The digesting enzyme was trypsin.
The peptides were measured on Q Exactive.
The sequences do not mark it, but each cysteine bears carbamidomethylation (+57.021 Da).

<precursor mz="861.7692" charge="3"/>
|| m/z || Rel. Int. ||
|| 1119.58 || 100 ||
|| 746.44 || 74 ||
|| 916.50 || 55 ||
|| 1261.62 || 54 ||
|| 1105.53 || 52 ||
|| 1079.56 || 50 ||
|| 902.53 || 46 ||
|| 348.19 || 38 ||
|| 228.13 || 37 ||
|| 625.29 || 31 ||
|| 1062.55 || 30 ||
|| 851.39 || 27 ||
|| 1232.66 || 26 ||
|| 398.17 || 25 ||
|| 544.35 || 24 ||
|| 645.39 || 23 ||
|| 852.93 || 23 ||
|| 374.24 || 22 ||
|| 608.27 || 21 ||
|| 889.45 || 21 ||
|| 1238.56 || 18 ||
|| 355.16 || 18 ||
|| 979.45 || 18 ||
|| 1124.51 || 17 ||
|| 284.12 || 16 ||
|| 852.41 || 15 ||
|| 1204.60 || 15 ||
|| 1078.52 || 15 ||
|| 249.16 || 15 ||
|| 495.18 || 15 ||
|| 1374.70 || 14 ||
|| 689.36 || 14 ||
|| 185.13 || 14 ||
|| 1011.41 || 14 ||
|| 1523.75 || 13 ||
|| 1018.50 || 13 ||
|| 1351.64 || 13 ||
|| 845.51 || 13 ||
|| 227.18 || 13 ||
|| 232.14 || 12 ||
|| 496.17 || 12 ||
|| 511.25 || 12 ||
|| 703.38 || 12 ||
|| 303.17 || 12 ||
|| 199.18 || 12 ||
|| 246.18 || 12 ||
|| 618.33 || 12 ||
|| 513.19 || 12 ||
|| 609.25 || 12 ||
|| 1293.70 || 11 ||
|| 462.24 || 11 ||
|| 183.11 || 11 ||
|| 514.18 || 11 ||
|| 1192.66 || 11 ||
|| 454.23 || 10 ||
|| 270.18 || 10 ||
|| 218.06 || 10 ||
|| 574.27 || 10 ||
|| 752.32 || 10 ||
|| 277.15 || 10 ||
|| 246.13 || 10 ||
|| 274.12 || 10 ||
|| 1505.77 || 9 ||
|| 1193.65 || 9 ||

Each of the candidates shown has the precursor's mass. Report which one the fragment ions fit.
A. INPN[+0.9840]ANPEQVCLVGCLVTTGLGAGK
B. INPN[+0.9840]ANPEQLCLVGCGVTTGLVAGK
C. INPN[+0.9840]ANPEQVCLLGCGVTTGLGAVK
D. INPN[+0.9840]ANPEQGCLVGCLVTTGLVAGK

Answer C: INPN[+0.9840]ANPEQVCLLGCGVTTGLGAVK. Count the b and y ions that match: 10 for A, 13 for B, 19 for C and 10 for D.

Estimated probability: 90%
Identified fragments:
| m/z | ion |
|---|---|
| 1119.58 | y(12)+ |
| 746.44 | y(8)+ |
| 902.53 | y(10)+ |
| 228.13 | b(2)+ |
| 625.29 | b(6)+ |
| 1062.55 | y(11)+ |
| 851.39 | b(8)+ |
| 1232.66 | y(13)+ |
| 398.17 | internal NPN[+0.9840]A |
| 544.35 | y(6)+ |
| 645.39 | y(7)+ |
| 374.24 | y(4)+ |
| 608.27 | b(6)-NH3+ |
| 1238.56 | b(11)+ |
| 355.16 | internal PEQ |
| 979.45 | b(9)+ |
| 284.12 | internal PN[+0.9840]A |
| 1078.52 | b(10)+ |
| 1351.64 | b(12)+ |
| 845.51 | y(9)+ |
| 227.18 | internal LL |
| 511.25 | b(5)+ |
| 199.18 | internal LL-CO |
| 246.18 | y(2)+ |
| 454.23 | internal PEQV |
| 218.06 | internal GC |
| 246.13 | internal CL-CO |
| 274.12 | internal CL |
| 1505.77 | y(15)+ |